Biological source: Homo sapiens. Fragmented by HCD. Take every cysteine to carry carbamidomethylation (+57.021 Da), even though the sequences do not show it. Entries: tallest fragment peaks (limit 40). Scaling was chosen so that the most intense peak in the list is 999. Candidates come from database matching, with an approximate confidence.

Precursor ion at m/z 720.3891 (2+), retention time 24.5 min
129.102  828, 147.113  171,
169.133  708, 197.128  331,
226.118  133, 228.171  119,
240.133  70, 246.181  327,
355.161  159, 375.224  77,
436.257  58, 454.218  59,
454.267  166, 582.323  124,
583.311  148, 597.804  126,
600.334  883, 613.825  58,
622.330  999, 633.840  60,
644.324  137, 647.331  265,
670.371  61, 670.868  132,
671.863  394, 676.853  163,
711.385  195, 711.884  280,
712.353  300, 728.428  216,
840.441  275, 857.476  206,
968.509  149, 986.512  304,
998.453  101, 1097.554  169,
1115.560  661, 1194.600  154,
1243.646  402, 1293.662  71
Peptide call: PVKEEEKPQEVK (prob. 0.99)
Calculated mass: 1438.7668 Da
Backbone bonds with an ion: 10 of 11
Matched peaks: y1-H2O (129.102), y1 (147.113), a2 (169.133), b2 (197.128), internal PQ (226.118), y2-H2O (228.171), y2 (246.181), internal PQE (355.161), y3 (375.224), b4-H2O (436.257), b4 (454.267), y5-H2O (582.323), b5 (583.311), b10++ (597.804), y5 (600.334), y10-NH3++ (613.825), y10++ (622.330), b11++ (647.331), y11++ (671.863), precursor-H2O++ (711.385), precursor-NH3++ (711.884), b6 (712.353), y6 (728.428), b7 (840.441), y7 (857.476), y8-H2O (968.509), y8 (986.512), y9-H2O (1097.554), y9 (1115.560), b10 (1194.600), y10 (1243.646), b11 (1293.662)